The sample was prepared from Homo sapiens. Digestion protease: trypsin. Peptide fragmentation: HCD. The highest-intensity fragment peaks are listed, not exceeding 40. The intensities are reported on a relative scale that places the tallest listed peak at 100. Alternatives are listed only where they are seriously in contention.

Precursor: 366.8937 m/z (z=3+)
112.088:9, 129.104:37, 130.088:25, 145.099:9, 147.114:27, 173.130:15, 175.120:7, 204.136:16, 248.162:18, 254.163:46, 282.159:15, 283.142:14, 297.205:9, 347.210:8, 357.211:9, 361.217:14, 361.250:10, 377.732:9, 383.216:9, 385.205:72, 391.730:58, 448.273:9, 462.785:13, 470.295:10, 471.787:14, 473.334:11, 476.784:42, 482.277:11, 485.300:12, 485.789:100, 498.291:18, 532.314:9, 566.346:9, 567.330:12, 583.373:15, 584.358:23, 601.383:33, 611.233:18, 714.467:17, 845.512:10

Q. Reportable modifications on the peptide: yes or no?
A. No, none to report.

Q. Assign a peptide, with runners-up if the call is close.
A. RPMLQRIGK
Confidence: 99%
Lower-ranked matches: nothing close

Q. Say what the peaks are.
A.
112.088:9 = imm. R-NH3, 129.104:37 = y1-H2O, 130.088:25 = y1-NH3, 145.099:9 = unknown, 147.114:27 = y1, 173.130:15 = unknown, 175.120:7 = unknown, 204.136:16 = y2, 248.162:18 = unknown, 254.163:46 = b2, 282.159:15 = unknown, 283.142:14 = unknown, 297.205:9 = unknown, 347.210:8 = unknown, 357.211:9 = a3, 361.217:14 = precursor-NH3^3+, 361.250:10 = unknown, 377.732:9 = unknown, 383.216:9 = b6-NH3^2+, 385.205:72 = b3, 391.730:58 = b6^2+, 448.273:9 = b7^2+, 462.785:13 = unknown, 470.295:10 = a4, 471.787:14 = y8^2+, 473.334:11 = unknown, 476.784:42 = b8^2+, 482.277:11 = unknown, 485.300:12 = unknown, 485.789:100 = unknown, 498.291:18 = b4, 532.314:9 = unknown, 566.346:9 = unknown, 567.330:12 = unknown, 583.373:15 = unknown, 584.358:23 = y5-NH3, 601.383:33 = y5, 611.233:18 = unknown, 714.467:17 = y6, 845.512:10 = y7

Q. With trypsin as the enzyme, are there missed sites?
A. After R6; 1 in total.

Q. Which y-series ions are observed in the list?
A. y1, y2, y5, y6, y7 and y8.

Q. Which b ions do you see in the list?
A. b2, b3, b4, b6, b7 and b8.

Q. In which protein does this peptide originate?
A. 1-acylglycerol-3-phosphate O-acyltransferase ABHD5 (ABHD5, Q8WTS1), residues 275 to 283.